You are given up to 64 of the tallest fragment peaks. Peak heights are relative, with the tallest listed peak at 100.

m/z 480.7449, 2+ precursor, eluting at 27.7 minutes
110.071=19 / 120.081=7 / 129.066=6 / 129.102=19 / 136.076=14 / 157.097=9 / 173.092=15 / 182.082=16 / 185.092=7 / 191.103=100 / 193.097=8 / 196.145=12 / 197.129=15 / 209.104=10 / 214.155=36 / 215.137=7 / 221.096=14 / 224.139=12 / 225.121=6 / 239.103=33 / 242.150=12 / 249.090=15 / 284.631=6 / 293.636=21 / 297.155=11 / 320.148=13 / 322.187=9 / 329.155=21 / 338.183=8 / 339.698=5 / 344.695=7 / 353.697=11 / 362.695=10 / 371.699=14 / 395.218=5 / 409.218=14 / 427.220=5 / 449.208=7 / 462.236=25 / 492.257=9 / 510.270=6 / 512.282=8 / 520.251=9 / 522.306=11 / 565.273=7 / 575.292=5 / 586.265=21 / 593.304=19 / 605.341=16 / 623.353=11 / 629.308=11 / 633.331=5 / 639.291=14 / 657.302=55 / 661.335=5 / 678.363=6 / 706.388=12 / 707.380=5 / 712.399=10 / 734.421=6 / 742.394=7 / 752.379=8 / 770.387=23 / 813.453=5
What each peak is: y2 191.103, y5 512.282, y7 712.399, y8 813.453, b2 249.090, b4 449.208, b5 586.265, b5²⁺ 293.636, b6 657.302, b6²⁺ 329.155, b7 770.387, y2-H2O 173.092, b2-CH4SO 185.092, b5-H2O²⁺ 284.631, b6-CH4SO 593.304, b6-H2O 639.291, b6-H2O²⁺ 320.148, b7-CH4SO 706.388, b7-H2O 752.379, b8-H2O²⁺ 427.220, a2 221.096, a6 629.308, a7 742.394, internal IT-H2O 197.129, internal HA 209.104, internal IT 215.137, internal HAI 322.187, internal TVH 338.183, internal TVHA 409.218, H immonium 110.071
Possible sequences:
* M[+15.9949]TTVHAITA (prob. 99%)
Elemental formula: C40H69N11O14S; Precursor error: +0.7 ppm; Matched intensity: 57%; Protein's organism: Homo sapiens; Neutral mass: 959.475 Da

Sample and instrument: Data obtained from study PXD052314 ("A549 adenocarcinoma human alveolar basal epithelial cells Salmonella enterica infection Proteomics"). Species in the dataset: Escherichia coli and Homo sapiens. Conditions of this sample: strain: A549; material: cells. Data were acquired on peptides that had not been treated with a protease. Which instrument and fragmentation? Orbitrap Exploris 480 and HCD.